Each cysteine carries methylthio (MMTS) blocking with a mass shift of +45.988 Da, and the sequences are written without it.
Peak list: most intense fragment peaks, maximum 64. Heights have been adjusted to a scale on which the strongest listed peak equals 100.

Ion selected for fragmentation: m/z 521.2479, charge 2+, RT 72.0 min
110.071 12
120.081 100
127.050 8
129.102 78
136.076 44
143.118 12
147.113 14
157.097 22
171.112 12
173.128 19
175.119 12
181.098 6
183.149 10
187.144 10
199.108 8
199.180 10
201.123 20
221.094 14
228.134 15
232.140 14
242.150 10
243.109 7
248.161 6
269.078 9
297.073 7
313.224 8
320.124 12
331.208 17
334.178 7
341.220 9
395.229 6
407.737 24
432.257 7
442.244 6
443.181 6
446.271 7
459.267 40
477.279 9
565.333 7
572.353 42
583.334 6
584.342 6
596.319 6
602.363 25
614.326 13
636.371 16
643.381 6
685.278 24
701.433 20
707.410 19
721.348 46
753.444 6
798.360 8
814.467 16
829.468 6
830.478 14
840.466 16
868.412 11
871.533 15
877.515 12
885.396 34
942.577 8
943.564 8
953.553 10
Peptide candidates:
1) GVSINQFCK | high
Elemental formula: C44H72N12O13S2 | Calculated mass: 1040.4783 Da | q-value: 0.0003 | From protein: Large ribosomal subunit protein uL11m (Mrpl11, Q5XIE3) | Location: 43-51 | Protein's organism: Rattus norvegicus | Observed mass: 1040.481 Da | Residues whose order the peaks leave open: G1-V2, N5-Q6, F7-C8
Explained peaks: 120.08 imm(F) | 129.10 a2 | 147.11 y1 | 157.10 b2 | 443.18 y3 | 685.28 y5 | 798.36 y6 | 885.40 y7

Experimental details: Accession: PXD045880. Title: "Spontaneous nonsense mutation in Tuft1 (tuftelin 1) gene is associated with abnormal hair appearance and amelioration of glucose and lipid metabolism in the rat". The biological material was derived from Rattus norvegicus. Sample details: strain: BXH6 recombinant inbred; material: liver; genotype: wild type. Enzyme: trypsin. Instrument: Orbitrap Exploris 480 (fragmentation by HCD).